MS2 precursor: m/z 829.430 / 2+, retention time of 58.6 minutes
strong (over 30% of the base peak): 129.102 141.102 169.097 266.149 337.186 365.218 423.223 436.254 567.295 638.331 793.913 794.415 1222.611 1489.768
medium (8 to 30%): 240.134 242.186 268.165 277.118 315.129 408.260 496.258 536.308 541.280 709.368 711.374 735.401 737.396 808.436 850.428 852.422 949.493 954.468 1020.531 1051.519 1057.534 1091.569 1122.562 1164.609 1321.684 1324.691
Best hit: APPAVMAAVDQALKEF
Probability correct: 99%
Could also be: none
Calculated monoisotopic mass: 1656.8545 Da; Intensity explained: 85%; Organism: Homo sapiens; Order taken from the database: K14-F16
Ions assigned: 141.102 [a2], 169.097 [b2], 242.186 [int LK], 266.149 [b3], 268.165 [int PAV], 277.118 [y2-H2O], 315.129 [int DQA], 337.186 [b4], 365.218 [int PPAV], 408.260 [a5], 423.223 [y3], 436.254 [b5], 496.258 [int PPAVM], 536.308 [y4], 541.280 [int PAVMAA], 567.295 [b6], 638.331 [b7], 709.368 [b8], 735.401 [y6], 793.913 [y15++], 794.415 [y15++ iso1], 808.436 [b9], 850.428 [y7], 949.493 [y8], 1020.531 [y9], 1051.519 [b11], 1091.569 [y10], 1122.562 [b12], 1222.611 [y11], 1321.684 [y12], 1489.768 [y14]

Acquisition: The origin of the sample is Homo sapiens. Fragmentation | HCD.